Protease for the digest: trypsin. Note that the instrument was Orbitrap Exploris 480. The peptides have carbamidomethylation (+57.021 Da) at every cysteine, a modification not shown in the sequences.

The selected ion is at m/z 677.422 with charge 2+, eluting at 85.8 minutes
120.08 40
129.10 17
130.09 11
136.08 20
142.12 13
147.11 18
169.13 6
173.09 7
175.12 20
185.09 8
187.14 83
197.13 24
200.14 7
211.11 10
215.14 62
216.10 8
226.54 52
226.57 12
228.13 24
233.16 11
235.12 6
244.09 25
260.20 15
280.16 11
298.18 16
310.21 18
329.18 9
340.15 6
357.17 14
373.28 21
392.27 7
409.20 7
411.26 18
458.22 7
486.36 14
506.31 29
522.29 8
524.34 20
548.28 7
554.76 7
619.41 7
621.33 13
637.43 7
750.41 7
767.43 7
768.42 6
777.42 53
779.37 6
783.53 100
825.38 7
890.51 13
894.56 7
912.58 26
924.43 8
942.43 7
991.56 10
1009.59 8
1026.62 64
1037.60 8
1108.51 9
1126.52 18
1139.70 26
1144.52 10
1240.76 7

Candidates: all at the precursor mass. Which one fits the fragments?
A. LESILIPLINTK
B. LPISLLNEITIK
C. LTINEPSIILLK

Candidate C, LTINEPSIILLK. Matched b and y ions: 2 for A, 6 for B and 11 for C.

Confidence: confident
Matched peaks: 129.10: y1-18, 130.09: y1-17, 147.11: y1, 185.09: internal PS, 187.14: a2, 197.13: b2-18, 200.14: internal IN-28, 215.14: b2, 216.10: internal NE-28, 228.13: internal IN, 244.09: internal NE, 260.20: y2, 280.16: internal PSI-18, 298.18: internal PSI, 310.21: b3-18, 329.18: internal TIN, 357.17: internal INE, 373.28: y3, 392.27: y7^2, 411.26: internal PSII, 458.22: internal TINE, 486.36: y4, 637.43: internal PSIILL, 783.53: y7, 894.56: y8-18, 912.58: y8, 1009.59: y9-17, 1026.62: y9, 1139.70: y10, 1240.76: y11